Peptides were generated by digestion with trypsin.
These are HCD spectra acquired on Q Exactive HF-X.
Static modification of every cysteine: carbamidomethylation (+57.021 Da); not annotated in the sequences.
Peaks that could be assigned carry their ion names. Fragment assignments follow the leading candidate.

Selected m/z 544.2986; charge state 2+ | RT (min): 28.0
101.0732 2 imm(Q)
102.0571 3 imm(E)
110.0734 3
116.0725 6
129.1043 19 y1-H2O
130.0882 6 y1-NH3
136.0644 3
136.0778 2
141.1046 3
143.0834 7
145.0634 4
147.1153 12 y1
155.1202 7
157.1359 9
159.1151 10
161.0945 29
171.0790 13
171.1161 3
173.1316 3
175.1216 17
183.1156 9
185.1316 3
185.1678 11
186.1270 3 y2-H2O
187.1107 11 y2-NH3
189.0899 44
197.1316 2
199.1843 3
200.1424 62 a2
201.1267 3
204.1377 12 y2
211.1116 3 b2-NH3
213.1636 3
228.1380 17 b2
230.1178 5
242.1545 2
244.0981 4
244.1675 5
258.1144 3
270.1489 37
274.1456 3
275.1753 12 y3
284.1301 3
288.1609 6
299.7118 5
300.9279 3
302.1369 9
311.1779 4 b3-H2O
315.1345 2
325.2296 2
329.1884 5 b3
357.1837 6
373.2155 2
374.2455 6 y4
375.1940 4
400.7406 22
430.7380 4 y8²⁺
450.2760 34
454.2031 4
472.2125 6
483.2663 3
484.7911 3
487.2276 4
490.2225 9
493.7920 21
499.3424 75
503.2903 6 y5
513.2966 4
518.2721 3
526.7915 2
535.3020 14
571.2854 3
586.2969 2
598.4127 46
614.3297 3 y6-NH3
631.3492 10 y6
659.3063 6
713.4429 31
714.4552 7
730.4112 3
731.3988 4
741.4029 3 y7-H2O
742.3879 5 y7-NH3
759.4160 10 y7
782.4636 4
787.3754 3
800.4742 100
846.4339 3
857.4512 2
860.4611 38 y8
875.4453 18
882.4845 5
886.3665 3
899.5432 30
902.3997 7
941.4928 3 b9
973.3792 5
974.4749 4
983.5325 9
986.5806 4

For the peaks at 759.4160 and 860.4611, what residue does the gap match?
The separation is 101.0451, consistent with threonine (T) at residue mass 101.0477.

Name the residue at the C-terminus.
Lysine (K).

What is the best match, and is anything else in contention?
NLTQQEVAGK - near certain

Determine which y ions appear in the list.
y1, y2, y3, y4, y5, y6, y7 and y8.

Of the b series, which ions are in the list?
b2, b3 and b9.